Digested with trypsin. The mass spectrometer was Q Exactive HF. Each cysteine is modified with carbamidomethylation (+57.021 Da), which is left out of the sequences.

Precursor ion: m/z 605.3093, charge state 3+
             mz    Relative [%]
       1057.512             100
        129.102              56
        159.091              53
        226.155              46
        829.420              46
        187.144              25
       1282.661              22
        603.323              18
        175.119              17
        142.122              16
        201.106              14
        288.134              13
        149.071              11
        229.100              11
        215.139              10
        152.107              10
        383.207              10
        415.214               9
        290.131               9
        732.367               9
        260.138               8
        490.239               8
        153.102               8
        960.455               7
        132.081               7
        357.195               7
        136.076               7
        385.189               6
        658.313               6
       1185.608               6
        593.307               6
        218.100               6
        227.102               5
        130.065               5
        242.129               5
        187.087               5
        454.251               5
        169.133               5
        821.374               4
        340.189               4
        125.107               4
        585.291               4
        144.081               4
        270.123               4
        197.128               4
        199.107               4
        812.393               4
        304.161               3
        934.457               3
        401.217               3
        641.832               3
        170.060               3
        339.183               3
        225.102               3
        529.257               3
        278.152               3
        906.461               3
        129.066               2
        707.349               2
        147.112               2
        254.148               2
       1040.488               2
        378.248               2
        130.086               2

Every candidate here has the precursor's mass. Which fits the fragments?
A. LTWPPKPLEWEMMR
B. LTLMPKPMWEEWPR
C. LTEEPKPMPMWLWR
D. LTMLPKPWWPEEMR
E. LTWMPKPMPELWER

The answer is E, LTWMPKPMPELWER.

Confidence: 99%
Identified fragments:
175.119	y1
304.161	y2
490.239	y3
603.323	y4
732.367	y5
829.420	y6
415.214	y6²⁺
960.455	y7
1057.512	y8
529.257	y8²⁺
1185.608	y9
593.307	y9²⁺
1282.661	y10
641.832	y10²⁺
707.349	y11²⁺
215.139	b2
401.217	b3
812.393	y6-NH3
1040.488	y8-NH3
197.128	b2-H2O
383.207	b3-H2O
187.144	a2
199.107	internal-PE-CO
201.106	internal-MP-CO
226.155	internal-PK
227.102	internal-PE
229.100	internal-MP
260.138	internal-TW-CO
270.123	internal-TW-H2O
288.134	internal-TW
340.189	internal-PEL
357.195	internal-MPK
454.251	internal-MPKP
159.091	Imm-W